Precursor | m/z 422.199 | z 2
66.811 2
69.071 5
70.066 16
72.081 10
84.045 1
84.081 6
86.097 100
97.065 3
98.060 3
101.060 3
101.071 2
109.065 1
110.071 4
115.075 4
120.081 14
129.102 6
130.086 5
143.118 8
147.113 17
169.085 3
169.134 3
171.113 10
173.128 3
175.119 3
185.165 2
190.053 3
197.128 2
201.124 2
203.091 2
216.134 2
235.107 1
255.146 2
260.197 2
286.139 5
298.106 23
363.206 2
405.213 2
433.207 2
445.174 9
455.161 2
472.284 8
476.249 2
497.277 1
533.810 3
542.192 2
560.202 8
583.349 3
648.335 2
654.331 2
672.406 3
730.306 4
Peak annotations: 84.081 = imm(K-17) | 86.097 = imm(L/I) | 120.081 = imm(F) | 129.102 = y1-18 | 130.086 = y1-17 | 143.118 = a2 | 147.113 = y1 | 171.113 = b2 | 286.139 = int GLD | 298.106 = y2 | 433.207 = int GLDF | 445.174 = y3 | 542.192 = y4-18 | 560.202 = y4 | 730.306 = y6
Putative peptide: IGLDFC(+47.98)K - very likely
Monoisotopic mass: 842.3844 Da
Explained intensity: 66%
Backbone bonds with an ion: 6 of 6
Precursor neutral mass: 842.383 Da

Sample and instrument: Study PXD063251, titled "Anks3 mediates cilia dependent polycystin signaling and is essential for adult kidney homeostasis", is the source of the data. This one is from Mus musculus. Sample details: strain: Pkd1 flox/flox; Pax8rtTA; TetOCre; material: primary kidney cell culture; extract: anti-Anks3 immunoprecipitate, 75 kDa gel band. For digestion, trypsin was used. The spectra were recorded on Q Exactive Plus.